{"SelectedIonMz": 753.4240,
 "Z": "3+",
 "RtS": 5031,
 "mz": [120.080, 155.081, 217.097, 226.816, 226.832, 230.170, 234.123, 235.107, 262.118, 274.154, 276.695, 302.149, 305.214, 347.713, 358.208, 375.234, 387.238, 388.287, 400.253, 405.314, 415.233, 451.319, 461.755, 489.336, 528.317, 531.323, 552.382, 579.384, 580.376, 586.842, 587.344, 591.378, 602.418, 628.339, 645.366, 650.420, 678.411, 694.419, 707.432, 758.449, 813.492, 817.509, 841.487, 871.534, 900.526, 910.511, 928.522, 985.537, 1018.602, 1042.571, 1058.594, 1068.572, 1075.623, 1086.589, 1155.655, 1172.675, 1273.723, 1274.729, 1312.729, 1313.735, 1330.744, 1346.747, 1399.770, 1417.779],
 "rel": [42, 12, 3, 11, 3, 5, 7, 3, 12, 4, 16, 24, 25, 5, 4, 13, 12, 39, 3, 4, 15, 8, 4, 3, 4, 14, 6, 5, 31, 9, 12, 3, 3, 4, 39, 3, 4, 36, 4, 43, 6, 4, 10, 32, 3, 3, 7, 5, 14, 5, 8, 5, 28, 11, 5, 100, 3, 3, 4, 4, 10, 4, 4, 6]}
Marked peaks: 375.23 (y3 +SLR) | 531.32 (y5 +GV) | 645.37 (y6 +N) | 758.45 (y7 +I) | 871.53 (y8 +L) | 1018.60 (y9 +F) | 1075.62 (y10 +G) | 1172.68 (y11 +P) | 586.84 (y11 2+) | 1273.72 (y12 +T) | 1330.74 (y13 +G) | 1417.78 (y14 +S) | 580.38 (b2 +K[TMTpro]F) | 694.42 (b3 +N) | 347.71 (b3 2+) | 841.49 (b4 +F) | 928.52 (b5 +S) | 985.54 (b6 +G) | 1086.59 (b7 +T) | 1042.57 (b17 2+) | 358.21 (y3-NH3) | 628.34 (y6-NH3) | 1058.59 (y10-NH3) | 1155.66 (y11-NH3) | 1312.73 (y13-H2O) | 1399.77 (y14-H2O) | 910.51 (b5-H2O) | 1068.57 (b7-H2O) | 405.31 (a1) | 552.38 (a2) | 813.49 (a4) | 900.53 (a5) | 155.08 (int. PG) | 217.10 (int. FS-H2O) | 234.12 (int. FN-CO) | 235.11 (int. FS) | 262.12 (int. FN) | 302.15 (int. PGF) | 415.23 (int. PGFL) | 528.32 (int. PGFLI) | 120.08 (immonium F) | 305.21 (tag ion) | 587.34 (y11 2+ isotope) | 1274.73 (y12 isotope) | 1313.74 (y13-H2O isotope)
Call: K[TMTpro]FNFSGTPGFLINGVSLR
Confidence: 90%
Other possibilities: [TMTpro]-KFNFSGTPGFLINGVSLR (confidence 5%)
Same sequence; the site is what is uncertain.
Modified residues: a TMTpro tag on K1 | Chemical formula: C99[13C]7H165N25[15N]2O27 | Monoisotopic mass: 2257.2544 Da | Intensity explained: 82% | Protein match: Disulfide interchange protein (Bd0789, Q6MPQ8) | Position in protein: 223-240 | Neutral mass: 2257.250 Da

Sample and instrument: Protein cleavage by trypsin. Measured on Orbitrap Fusion Lumos.